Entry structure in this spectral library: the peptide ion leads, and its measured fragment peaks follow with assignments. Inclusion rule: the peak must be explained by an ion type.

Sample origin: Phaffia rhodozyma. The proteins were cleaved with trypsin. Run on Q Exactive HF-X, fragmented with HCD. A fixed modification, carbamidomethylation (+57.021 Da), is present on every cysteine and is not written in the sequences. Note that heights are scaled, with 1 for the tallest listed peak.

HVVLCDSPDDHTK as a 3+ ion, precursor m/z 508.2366
110.071, 0.842 "imm. H"; 129.102, 0.684 "y1-H2O+"; 130.086, 0.137 "y1-NH3+"; 133.043, 0.396 "imm. C(cam)"; 147.113, 0.356 "y1+"; 209.140, 0.452 "a2+"; 230.150, 0.223 "y2-H2O+"; 237.134, 0.668 "b2+"; 248.160, 0.177 "y2+"; 305.161, 0.116 "b5++";
318.192, 0.298 "b3-H2O+"; 336.203, 0.808 "b3+"; 347.661, 0.157 "y6-H2O++"; 356.666, 0.684 "y6++"; 367.208, 0.128 "y3-H2O+"; 385.218, 0.240 "y3+"; 421.291, 0.099 "a4+"; 449.287, 0.739 "b4+"; 465.172, 0.162 "internal PDDH"; 500.248, 0.214 "y4+";
566.218, 0.087 "internal PDDHT"; 609.317, 0.184 "b5+"; 615.273, 0.310 "y5+"; 694.314, 0.217 "y6-H2O+"; 712.326, 1.000 "y6+"; 724.343, 0.507 "b6+"; 799.360, 0.222 "y7+"; 811.377, 0.088 "b7+"; 914.385, 0.172 "y8+"
Confidence: firm, 99%

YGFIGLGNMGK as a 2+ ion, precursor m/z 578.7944
120.081, 1.000 "imm. F"; 129.102, 0.178 "y1-H2O+"; 130.086, 0.078 "y1-NH3+"; 136.076, 0.794 "imm. Y"; 143.118, 0.036 "internal IG-CO"; 147.113, 0.133 "y1+"; 171.113, 0.035 "internal IG"; 193.097, 0.070 "a2+"; 204.134, 0.116 "y2+"; 221.092, 0.362 "b2+";
233.165, 0.221 "internal FI-CO"; 261.159, 0.058 "internal FI"; 318.181, 0.030 "internal GFI"; 335.175, 0.132 "y3+"; 342.179, 0.039 "internal GLGN"; 368.160, 0.380 "b3+"; 449.217, 0.051 "y4+"; 506.239, 0.260 "y5+"; 619.323, 0.124 "y6+"; 659.319, 0.032 "y7-NH3+";
676.344, 0.916 "y7+"; 789.428, 0.327 "y8+"; 936.497, 0.070 "y9+"; 993.515, 0.138 "y10+"
Confidence: firm, 99%

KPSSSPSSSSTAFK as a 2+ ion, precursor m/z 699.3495
120.080, 0.299 "imm. F"; 129.102, 1.000 "y1-H2O+"; 130.086, 0.241 "y1-NH3+"; 147.113, 0.487 "y1+"; 185.091, 0.153 "internal PS"; 189.087, 0.484 "internal ST"; 209.127, 0.172 "b2-NH3+"; 219.111, 0.120 "internal AF"; 226.155, 0.555 "b2+"; 276.170, 0.106 "y2-H2O+";
294.181, 0.554 "y2+"; 313.185, 0.140 "b3+"; 365.215, 0.192 "y3+"; 400.216, 0.152 "b4+"; 456.207, 0.338 "internal PSSSP"; 487.247, 0.227 "b5+"; 499.732, 0.179 "y10++"; 508.737, 0.114 "b11-NH3++"; 543.754, 0.143 "b12-H2O++"; 626.291, 0.175 "b13++";
635.303, 0.495 "y13++"; 690.344, 0.954 "precursor-H2O++"; 911.445, 0.775 "y9+"; 998.463, 0.220 "y10+"; 1085.494, 0.287 "y11+"; 1104.528, 0.307 "b12+"; 1154.523, 0.106 "y12-H2O+"; 1172.540, 0.503 "y12+"; 1251.567, 0.293 "b13+"; 1269.593, 0.832 "y13+"
Confidence: firm, 99%

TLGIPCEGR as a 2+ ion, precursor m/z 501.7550
175.119, 0.142 "y1+"; 187.144, 0.959 "a2+"; 215.139, 0.385 "b2+"; 232.140, 0.045 "y2+"; 244.165, 0.289 "a3+"; 272.159, 0.503 "b3+"; 309.637, 0.096 "y5++"; 601.239, 0.061 "y5-NH3+"; 618.266, 1.000 "y5+"; 788.372, 0.464 "y7+"
Confidence: firm, 98%

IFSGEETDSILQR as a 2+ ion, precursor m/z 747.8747
120.081, 0.728 "imm. F"; 175.119, 0.389 "y1+"; 233.165, 1.000 "a2+"; 261.159, 0.446 "b2+"; 274.103, 0.118 "internal SGE"; 416.261, 0.223 "y3+"; 616.379, 0.265 "y5+"; 731.402, 0.250 "y6+"; 832.454, 0.425 "y7+"; 961.502, 0.469 "y8+";
1147.557, 0.349 "y10+"; 1234.590, 0.895 "y11+"; 1381.666, 0.108 "y12+"
Confidence: firm, 99%

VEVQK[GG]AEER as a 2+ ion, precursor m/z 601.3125
175.119, 0.354 "y1+"; 201.123, 0.605 "a2+"; 229.118, 1.000 "b2+"; 287.135, 0.105 "y2-NH3+"; 304.161, 0.243 "y2+"; 328.187, 0.105 "b3+"; 428.717, 0.155 "y6-H2O++"; 429.208, 0.206 "y6-NH3++"; 433.205, 0.122 "y3+"; 437.722, 0.110 "y6++";
487.258, 0.226 "y7++"; 504.240, 0.487 "y4+"; 542.772, 0.080 "y8-H2O++"; 746.378, 0.577 "y5+"; 856.426, 0.132 "y6-H2O+"; 874.438, 0.456 "y6+"; 973.506, 0.581 "y7+"; 1102.552, 0.101 "y8+"
Confidence: firm, 99%